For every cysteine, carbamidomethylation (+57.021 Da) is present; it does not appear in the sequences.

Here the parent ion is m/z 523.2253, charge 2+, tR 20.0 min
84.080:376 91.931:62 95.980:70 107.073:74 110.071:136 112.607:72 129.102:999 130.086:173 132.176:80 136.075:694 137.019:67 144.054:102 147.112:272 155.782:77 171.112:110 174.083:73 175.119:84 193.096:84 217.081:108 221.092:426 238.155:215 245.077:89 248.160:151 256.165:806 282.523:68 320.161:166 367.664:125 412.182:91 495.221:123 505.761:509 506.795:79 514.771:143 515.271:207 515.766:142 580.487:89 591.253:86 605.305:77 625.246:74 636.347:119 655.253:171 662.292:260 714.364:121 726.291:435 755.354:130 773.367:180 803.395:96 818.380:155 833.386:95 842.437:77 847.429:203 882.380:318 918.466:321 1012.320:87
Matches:
1. YGVACNM(+15.99)SK 99%
Calculated monoisotopic mass: 1044.4369 Da
Bonds covered: 6 of 8
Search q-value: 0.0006
Neutral mass: 1044.436 Da
Order taken from the database: N6-S8
Peak identities:
- y1-H2O, 129.102
- Y immonium, 136.075
- y6, 726.291
- b2, 221.092
- K-NH3 immonium, 84.080
- y8, 882.380
- y1, 147.112
- y6-CH4SO, 662.292
- y1-NH3, 130.086
- y5, 655.253
- b3, 320.161
- y8-CH4SO, 818.380
- y4, 495.221
- y5-CH4SO, 591.253
- a2, 193.096
Probably co-isolated: KAEIGHYTK (2+), giving y2 248.160, y5 605.305, b6 636.347, y7 847.429, y8 918.466

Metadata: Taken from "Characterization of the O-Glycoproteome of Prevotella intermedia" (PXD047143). Species: Prevotella intermedia ATCC 25611 = DSM 20706. The sample: strain: ATCC 25611. Digest: trypsin. The data come from Orbitrap Fusion Lumos.